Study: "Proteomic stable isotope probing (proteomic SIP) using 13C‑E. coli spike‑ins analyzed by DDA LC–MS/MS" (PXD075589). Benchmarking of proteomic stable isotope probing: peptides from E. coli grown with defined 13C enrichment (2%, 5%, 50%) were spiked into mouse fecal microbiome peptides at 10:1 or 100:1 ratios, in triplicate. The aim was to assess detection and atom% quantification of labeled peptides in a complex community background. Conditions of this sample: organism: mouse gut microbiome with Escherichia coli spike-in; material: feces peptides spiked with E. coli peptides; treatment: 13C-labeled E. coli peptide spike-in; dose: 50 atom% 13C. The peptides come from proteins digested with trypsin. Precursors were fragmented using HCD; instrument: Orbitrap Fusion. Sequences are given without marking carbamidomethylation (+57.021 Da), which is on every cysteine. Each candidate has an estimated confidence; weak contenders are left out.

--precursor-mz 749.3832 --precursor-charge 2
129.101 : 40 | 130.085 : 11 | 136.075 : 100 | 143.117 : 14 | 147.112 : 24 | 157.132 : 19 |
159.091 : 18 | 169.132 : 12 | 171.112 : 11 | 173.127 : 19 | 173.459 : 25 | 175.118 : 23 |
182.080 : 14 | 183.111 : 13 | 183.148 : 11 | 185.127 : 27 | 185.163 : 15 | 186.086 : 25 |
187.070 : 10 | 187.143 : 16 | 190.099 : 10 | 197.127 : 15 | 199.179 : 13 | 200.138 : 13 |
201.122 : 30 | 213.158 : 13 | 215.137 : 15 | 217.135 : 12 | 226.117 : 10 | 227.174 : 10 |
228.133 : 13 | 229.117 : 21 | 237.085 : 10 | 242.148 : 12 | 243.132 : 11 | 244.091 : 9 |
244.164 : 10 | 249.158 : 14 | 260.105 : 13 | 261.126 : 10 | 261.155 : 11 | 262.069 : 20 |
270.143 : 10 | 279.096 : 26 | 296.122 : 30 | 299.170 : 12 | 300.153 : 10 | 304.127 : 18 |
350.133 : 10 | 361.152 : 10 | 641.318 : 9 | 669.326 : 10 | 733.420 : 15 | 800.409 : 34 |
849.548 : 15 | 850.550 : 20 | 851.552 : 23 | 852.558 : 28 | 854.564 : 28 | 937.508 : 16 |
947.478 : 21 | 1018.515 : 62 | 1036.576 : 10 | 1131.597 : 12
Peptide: KLDQDTVFALANY
Match probability: 99%
Other possibilities: -
Calculated mass: 1496.7511 Da | Precursor error: +0.5 ppm | Bond coverage: 6 of 12 | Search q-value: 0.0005 | Order not shown by the fragments: K1-V7
Ion assignments: 136.08 [imm Y], 182.08 [y1], 279.10 [y2-NH3], 296.12 [y2], 299.17 [internal-LAN], 350.13 [y3-NH3], 800.41 [b7], 947.48 [b8], 1018.52 [b9], 1131.60 [b10]